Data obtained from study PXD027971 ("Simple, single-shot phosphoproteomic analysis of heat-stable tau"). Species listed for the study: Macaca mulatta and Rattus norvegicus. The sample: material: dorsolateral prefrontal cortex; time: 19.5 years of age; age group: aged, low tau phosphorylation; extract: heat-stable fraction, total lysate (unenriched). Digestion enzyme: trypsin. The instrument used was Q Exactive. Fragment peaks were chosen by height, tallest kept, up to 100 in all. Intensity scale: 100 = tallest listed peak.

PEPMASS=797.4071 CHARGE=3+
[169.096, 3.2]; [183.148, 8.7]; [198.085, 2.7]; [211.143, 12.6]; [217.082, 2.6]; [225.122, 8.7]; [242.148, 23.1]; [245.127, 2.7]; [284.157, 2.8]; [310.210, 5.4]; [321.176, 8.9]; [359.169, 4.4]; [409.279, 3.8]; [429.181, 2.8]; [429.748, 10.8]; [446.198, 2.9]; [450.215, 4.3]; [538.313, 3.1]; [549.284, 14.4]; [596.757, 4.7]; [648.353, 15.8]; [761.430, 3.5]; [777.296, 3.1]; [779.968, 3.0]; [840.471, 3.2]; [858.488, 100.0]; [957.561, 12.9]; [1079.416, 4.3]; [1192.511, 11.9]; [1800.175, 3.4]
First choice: LQPFNSSEDSTNLVPLVVESSK
Confidence in the match: probable
Close rivals: none
Theoretical neutral mass: 2389.2013 Da
Intensity explained: 85%
Backbone bonds with an ion: 8 of 21
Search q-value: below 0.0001
Organism: Macaca mulatta
Observed mass: 2389.199 Da
Stretches of unproven order: L1-Q2, P3-L13, S20-K22
Assignments: [(183.148, "internal PL-CO"), (211.143, "internal PL"), (217.082, "internal SE"), (225.122, "b_2-NH3"), (242.148, "b_2"), (245.127, "internal PF"), (310.210, "internal LVP"), (321.176, "y_3"), (359.169, "internal PFN"), (409.279, "internal VPLV"), (429.748, "y_8^2+"), (446.198, "internal PFNS"), (450.215, "y_4"), (549.284, "y_5"), (648.353, "y_6"), (761.430, "y_7"), (840.471, "y_8-H2O"), (858.488, "y_8"), (957.561, "y_9")]